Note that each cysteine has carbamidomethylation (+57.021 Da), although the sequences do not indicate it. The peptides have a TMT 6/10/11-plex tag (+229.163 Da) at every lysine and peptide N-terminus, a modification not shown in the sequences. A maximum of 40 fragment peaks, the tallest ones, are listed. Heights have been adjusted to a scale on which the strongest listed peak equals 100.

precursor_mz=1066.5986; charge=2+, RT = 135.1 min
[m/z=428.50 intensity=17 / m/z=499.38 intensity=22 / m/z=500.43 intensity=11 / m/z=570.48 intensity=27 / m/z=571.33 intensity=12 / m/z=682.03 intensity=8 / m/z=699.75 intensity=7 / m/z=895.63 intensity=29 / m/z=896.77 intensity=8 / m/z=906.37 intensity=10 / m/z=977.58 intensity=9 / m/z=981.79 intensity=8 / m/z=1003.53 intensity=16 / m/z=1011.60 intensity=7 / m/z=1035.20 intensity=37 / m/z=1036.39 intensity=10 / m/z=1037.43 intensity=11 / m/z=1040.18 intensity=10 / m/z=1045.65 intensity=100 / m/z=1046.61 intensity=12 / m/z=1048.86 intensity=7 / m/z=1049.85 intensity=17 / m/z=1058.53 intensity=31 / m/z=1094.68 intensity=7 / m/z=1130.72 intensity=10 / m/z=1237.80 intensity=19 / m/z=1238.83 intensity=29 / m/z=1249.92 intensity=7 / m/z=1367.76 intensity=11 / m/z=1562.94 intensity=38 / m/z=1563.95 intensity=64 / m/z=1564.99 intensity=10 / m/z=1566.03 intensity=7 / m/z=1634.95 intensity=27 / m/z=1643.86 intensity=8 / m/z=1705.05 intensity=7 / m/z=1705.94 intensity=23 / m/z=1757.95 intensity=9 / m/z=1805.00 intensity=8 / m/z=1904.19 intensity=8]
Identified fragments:
1011.60  y9
1237.80  y11 +PE
1562.94  y14 +PVE
1705.05  y16 +AA
428.50  b2 +VV
499.38  b3 +A
570.48  b4 +A
895.63  b7 +PVE
1249.92  b10 +PEQ
1058.53  precursor-NH3++
571.33  b4 isotope
896.77  b7 isotope
Putative peptide: VVAAPVEPEQLAGPELQR (prob. 90%)
Modified residues: only the fixed ones; Intensity explained: 31%; Protein: Peptide deformylase, mitochondrial (Pdf, S4R2K0)

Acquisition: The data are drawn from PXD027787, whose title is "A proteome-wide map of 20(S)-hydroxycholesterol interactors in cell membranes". Taxon: Mus musculus. Digest: trypsin. Ions fragmented via CID. Expect fragment mass errors of up to 0.5 m/z.